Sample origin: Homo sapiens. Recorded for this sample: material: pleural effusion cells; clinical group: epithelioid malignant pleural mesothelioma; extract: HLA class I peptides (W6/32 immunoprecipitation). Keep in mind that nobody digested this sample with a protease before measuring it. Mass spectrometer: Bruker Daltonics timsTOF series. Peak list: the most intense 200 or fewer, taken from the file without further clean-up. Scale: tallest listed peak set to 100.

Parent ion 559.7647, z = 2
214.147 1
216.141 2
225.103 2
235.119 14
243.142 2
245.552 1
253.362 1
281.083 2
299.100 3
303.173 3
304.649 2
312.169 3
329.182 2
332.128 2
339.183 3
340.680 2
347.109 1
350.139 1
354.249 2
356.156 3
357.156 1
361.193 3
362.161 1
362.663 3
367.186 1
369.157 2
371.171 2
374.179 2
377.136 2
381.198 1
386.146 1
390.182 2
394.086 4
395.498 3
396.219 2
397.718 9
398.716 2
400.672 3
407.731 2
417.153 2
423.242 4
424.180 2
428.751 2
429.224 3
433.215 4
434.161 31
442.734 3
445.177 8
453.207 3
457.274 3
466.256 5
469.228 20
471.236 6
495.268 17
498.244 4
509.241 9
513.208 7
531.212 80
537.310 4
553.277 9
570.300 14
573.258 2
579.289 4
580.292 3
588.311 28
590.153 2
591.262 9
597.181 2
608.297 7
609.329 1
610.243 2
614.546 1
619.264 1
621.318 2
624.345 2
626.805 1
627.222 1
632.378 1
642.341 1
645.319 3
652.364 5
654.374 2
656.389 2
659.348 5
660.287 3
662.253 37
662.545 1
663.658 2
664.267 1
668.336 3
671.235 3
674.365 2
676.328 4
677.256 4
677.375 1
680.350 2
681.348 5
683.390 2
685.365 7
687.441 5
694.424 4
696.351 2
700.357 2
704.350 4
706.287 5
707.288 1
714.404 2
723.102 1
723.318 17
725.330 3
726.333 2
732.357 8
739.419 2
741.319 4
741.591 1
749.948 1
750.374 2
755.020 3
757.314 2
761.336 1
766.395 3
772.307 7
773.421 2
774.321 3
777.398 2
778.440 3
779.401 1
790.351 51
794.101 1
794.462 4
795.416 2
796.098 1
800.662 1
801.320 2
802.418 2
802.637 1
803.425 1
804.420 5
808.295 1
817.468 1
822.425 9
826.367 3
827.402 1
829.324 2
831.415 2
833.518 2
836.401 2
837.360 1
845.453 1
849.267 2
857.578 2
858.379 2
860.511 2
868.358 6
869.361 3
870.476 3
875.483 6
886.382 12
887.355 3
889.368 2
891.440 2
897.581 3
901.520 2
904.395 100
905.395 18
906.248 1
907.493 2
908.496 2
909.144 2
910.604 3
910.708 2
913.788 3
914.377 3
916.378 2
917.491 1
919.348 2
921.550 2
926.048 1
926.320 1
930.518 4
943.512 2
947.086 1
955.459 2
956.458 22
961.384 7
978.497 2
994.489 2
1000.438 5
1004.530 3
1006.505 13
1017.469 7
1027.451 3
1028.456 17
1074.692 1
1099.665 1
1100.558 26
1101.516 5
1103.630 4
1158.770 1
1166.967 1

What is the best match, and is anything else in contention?
TLNKMPHDY 99%

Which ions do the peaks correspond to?
* 434.161 = y3
* 531.212 = y4
* 662.253 = y5
* 790.351 = y6
* 904.395 = y7
* 1017.469 = y8
* 509.241 = y8(2+)
* 329.182 = b3
* 457.274 = b4
* 588.311 = b5
* 685.365 = b6
* 822.425 = b7
* 469.228 = b8(2+)
* 513.208 = y4-H2O
* 886.382 = y7-H2O
* 887.355 = y7-NH3
* 1000.438 = y8-NH3
* 570.300 = b5-H2O
* 668.336 = b6-NH3
* 804.420 = b7-H2O
* 235.119 = internal PH
* 243.142 = internal NK
* 350.139 = internal PHD
* 374.179 = internal NKM
* 471.236 = internal NKMP
* 905.395 = y7+i

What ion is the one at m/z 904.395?
It is y7 at m/z 904.395: the last 7 residues (NKMPHDY), charge 1+.

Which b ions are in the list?
b3, b4, b5, b6, b7 and b8.

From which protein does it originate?
Nuclear factor NF-kappa-B p105 subunit (NFKB1, P19838), residues 950 to 958.